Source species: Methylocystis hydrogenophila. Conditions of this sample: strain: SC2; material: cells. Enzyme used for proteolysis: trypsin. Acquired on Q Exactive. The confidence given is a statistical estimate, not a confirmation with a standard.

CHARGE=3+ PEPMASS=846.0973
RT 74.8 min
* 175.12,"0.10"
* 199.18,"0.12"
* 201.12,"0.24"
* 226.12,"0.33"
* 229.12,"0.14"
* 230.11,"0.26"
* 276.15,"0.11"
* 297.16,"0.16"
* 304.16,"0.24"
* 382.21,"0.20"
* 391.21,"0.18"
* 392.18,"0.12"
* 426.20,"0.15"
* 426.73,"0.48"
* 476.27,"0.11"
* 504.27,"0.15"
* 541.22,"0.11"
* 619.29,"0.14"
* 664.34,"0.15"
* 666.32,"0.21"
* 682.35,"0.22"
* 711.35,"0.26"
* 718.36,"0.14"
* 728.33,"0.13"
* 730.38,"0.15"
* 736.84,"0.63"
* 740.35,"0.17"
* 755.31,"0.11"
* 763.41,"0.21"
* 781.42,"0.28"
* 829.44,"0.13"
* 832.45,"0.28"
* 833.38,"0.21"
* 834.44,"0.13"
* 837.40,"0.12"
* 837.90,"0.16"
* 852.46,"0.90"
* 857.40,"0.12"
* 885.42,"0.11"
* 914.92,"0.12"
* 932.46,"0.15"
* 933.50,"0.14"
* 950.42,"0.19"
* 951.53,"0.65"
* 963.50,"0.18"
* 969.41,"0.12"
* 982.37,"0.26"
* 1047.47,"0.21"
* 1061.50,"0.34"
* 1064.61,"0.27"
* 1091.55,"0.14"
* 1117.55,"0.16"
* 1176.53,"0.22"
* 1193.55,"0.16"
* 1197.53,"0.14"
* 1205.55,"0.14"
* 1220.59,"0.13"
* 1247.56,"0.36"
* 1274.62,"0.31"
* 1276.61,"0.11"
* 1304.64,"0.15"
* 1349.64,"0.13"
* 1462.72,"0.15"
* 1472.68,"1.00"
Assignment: IHTSAATVAVLPQAEDVDVDIDEK (confident, 99%)
Mods: none | Theoretical neutral mass: 2535.2704 Da | Precursor mass error: -0.1 ppm | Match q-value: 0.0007 | Protein: Peptide chain release factor 1 (prfA, A0ABX6EL15) | Stretches of unproven order: I1-T7, P12-Q13, E15-D16, I21-D22, E23-K24
Assignments: 276.15 y2; 504.27 y4; 619.29 y5; 718.36 y6; 833.38 y7; 932.46 y8; 1176.53 y10; 1247.56 y11; 1472.68 y13; 736.84 y13++; 682.35 b7; 781.42 b8; 391.21 b8++; 852.46 b9; 426.73 b9++; 951.53 b10; 476.27 b10++; 1064.61 b11; 728.33 y13-NH3++; 664.34 b7-H2O; 763.41 b8-H2O; 382.21 b8-H2O++; 201.12 int. TV; 226.12 int. PQ; 229.12 int. DI; 230.11 int. SAA; 297.16 int. PQA; 426.20 int. PQAE; 541.22 int. PQAED